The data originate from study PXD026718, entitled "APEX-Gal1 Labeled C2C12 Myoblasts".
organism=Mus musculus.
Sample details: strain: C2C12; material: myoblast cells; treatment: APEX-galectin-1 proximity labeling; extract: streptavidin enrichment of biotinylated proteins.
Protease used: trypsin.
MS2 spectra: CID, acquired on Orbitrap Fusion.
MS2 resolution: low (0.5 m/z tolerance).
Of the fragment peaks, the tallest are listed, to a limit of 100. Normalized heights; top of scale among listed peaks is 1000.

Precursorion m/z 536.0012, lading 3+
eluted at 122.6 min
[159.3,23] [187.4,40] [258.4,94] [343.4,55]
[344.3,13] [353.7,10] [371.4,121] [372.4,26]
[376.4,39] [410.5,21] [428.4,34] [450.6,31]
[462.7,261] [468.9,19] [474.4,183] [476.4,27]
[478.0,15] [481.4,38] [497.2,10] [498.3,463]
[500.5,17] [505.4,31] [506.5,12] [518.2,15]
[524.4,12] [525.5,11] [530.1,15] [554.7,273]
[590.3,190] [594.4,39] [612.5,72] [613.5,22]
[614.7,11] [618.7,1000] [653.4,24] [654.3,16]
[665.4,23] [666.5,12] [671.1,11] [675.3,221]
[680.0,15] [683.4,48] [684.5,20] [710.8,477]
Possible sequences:
  SVAIGALAPLSHLK[+229.1629]	0.99
Theoretical neutral mass: 1604.9817 Da
Error: +0.1 ppm
Backbone bonds with an ion: 8 of 13
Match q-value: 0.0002
From protein: Immunoglobulin superfamily containing leucine-rich repeat protein (Islr, Q6GU68)
Protein positions: 88-101
Protein's organism: Mus musculus
Observed mass: 1604.982 Da
Peak identities:
mz,ion
618.7,y10^2+
710.8,y12^2+
554.7,y8^2+
462.7,y6^2+
675.3,y11^2+
590.3,y9^2+
474.4,y12^3+
371.4,b4
258.4,b3
612.5,b7
343.4,a4
683.4,b8
187.4,b2
376.4,y1
481.4,b6-H2O
428.4,b5
372.4,b4 isotope
159.3,a2
613.5,b7 isotope
410.5,b5-H2O
684.5,b8 isotope